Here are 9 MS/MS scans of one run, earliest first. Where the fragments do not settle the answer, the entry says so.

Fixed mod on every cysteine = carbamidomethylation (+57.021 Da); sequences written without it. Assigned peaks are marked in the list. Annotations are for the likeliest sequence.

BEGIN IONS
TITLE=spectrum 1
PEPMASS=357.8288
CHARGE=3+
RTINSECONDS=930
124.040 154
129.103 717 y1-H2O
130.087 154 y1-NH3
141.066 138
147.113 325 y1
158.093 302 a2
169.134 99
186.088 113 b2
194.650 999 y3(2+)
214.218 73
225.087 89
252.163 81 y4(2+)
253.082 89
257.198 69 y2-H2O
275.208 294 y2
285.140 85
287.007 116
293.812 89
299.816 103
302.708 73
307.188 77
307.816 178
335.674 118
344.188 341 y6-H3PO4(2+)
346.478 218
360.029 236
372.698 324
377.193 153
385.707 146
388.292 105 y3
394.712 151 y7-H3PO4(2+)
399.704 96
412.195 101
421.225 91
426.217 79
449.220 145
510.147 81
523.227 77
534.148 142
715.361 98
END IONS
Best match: NATS(ph)DDIKK
Probability correct: 95%
Elemental formula: C40H71N12O20P

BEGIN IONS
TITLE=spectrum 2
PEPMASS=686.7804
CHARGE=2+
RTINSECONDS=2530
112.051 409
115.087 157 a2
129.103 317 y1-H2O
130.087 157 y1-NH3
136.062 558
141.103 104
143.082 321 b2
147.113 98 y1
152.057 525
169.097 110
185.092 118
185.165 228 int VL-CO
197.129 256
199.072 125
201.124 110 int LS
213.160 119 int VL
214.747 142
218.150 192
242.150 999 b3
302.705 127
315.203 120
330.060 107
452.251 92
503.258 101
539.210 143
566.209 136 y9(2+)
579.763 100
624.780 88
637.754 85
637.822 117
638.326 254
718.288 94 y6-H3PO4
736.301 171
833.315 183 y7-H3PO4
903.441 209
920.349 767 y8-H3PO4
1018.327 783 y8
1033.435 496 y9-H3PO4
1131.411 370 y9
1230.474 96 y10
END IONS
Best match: AAVLSDS(ph)EDEEK
Probability correct: 75%
Next best: AAVLS(ph)DSEDEEK (confidence 25%)
Localization is not certain.

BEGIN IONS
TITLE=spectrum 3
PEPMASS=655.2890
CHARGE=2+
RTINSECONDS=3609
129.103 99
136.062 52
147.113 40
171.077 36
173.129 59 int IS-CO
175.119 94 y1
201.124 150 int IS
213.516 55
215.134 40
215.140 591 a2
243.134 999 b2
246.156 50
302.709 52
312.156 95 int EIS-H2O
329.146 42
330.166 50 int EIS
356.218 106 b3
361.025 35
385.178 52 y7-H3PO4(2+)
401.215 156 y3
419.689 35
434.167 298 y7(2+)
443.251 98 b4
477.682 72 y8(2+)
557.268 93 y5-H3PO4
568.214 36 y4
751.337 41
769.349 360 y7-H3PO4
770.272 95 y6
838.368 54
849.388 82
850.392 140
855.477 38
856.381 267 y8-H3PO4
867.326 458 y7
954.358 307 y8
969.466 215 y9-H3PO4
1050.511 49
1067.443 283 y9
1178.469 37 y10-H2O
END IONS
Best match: LEISPDSS(ph)PER
Probability correct: 95%
Elemental formula: C51H85N14O24P

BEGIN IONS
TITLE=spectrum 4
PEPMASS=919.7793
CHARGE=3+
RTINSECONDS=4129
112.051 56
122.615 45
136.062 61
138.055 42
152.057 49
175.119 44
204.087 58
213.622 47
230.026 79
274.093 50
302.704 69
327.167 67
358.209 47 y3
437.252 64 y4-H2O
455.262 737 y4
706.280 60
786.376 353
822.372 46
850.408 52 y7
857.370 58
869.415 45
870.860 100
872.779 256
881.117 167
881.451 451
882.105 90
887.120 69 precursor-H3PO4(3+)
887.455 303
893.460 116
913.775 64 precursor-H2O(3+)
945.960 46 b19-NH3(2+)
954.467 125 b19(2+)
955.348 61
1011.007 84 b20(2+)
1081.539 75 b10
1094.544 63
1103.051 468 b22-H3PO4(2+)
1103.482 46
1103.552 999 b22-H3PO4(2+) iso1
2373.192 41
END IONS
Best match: DGIARPEEGRPVVSGTGNDITT(ph)PPNK
Probability correct: 55%
Next best: something unlisted (confidence 45%)

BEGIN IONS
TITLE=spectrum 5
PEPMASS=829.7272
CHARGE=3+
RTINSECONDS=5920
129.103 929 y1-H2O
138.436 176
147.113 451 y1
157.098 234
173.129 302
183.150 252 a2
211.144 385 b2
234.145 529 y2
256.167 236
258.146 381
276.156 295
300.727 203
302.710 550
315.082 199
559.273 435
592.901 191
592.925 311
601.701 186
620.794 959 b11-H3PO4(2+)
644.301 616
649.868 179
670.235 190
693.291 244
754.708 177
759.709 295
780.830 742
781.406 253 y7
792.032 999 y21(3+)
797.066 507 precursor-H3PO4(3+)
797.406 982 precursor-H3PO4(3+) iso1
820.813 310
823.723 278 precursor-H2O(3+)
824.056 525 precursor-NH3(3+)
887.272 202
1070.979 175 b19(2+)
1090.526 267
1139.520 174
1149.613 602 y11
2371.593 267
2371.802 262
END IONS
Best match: LPSDTEKEDRS(ph)PSAIFSAELSK
Probability correct: 65%
Next best: LPS(ph)DTEKEDRSPSAIFSAELSK (confidence 15%); LPSDT(ph)EKEDRSPSAIFSAELSK (confidence 5%)
Localization is not certain.

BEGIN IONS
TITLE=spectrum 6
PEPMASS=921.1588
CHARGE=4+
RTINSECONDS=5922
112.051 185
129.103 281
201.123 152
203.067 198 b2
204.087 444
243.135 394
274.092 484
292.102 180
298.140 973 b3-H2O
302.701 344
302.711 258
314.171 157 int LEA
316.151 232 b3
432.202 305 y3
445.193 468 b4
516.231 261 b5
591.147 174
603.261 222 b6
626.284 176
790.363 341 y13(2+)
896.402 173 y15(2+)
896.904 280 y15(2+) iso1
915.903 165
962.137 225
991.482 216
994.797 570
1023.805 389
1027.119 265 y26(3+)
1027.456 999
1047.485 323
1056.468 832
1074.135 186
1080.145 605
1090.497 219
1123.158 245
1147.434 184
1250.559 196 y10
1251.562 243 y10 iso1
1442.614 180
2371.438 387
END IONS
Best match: DSLEASPVLEDNSSHKT(ph)PDSLEPSPLKES(ph)PCR
Probability correct: 30%
Next best: DSLEASPVLEDNS(ph)SHKTPDSLEPSPLKES(ph)PCR (confidence 20%); DSLEASPVLEDNSS(ph)HKTPDSLEPSPLKES(ph)PCR (confidence 20%); DSLEASPVLEDNSSHKT(ph)PDSLEPS(ph)PLKESPCR (confidence 10%); something unlisted (confidence 20%)
Localization is not certain.

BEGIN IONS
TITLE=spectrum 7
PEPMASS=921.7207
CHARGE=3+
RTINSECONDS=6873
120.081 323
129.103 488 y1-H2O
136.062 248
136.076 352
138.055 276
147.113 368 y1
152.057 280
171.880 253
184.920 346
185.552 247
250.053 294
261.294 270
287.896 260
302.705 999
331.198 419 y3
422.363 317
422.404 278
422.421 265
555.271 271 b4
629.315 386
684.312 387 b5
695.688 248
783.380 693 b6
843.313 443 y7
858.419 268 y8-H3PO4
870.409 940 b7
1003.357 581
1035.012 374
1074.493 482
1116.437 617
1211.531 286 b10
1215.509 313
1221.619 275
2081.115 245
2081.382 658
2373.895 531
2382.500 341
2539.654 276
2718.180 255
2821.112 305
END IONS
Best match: DRWPEVSPEDTQS(ph)LSLSEES(ph)PSK
Probability correct: 40%
Next best: DRWPEVSPEDTQSLS(ph)LSEES(ph)PSK (confidence 35%); DRWPEVSPEDT(ph)QSLSLSEES(ph)PSK (confidence 5%); something unlisted (confidence 20%)
Localization is not certain.

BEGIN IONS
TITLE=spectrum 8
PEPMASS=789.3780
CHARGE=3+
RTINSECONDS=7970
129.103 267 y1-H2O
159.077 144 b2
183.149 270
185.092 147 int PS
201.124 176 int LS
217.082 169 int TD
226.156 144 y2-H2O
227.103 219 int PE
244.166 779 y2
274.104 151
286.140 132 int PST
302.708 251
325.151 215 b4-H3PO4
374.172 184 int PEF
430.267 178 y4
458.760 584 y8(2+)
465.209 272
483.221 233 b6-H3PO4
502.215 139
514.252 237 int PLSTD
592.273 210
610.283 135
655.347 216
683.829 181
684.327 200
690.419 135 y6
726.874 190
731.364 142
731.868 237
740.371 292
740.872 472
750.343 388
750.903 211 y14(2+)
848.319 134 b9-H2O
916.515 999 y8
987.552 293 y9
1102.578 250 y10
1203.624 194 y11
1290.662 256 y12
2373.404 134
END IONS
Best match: SAPS(ph)SAPSTPLSTDAPEFLSVPK
Probability correct: 40%
Next best: SAPSS(ph)APSTPLSTDAPEFLSVPK (confidence 35%); SAPSSAPST(ph)PLSTDAPEFLSVPK (confidence 15%); SAPSSAPS(ph)TPLSTDAPEFLSVPK (confidence 10%)
Localization is not certain.

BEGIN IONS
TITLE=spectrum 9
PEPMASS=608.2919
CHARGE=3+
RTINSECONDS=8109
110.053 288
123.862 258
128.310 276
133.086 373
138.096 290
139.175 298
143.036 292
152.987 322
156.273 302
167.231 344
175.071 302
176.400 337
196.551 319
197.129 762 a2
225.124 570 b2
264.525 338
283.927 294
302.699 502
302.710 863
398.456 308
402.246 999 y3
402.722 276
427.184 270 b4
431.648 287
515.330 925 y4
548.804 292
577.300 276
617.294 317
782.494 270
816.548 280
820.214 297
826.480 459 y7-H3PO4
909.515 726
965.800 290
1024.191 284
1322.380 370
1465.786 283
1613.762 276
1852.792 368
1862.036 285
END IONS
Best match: (pyro)-QIDSGSNLTT(ph)DLIVQR
Probability correct: 85%
Next best: something unlisted (confidence 15%)
Elemental formula: C73H124N21O31P

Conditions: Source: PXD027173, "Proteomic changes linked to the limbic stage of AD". Source organism: Homo sapiens. Cryostat sections lysed in SDS/DTT, alkylated, ethanol precipitated; lysines chemically acetylated with NAS-d3 for global/acetylome, or Fe(III)-IMAC phosphopeptide enrichment; tryptic digestion; nanoLC C18 on Q Exactive HF-X, top20 or top15 DDA. Conditions of this sample: material: brain tissue, hippocampal formation; clinical group: Alzheimer's disease (Braak stage III-IV); extract: Fe(III)-IMAC phosphopeptide enrichment. The protease here was trypsin. Fragmentation method: HCD.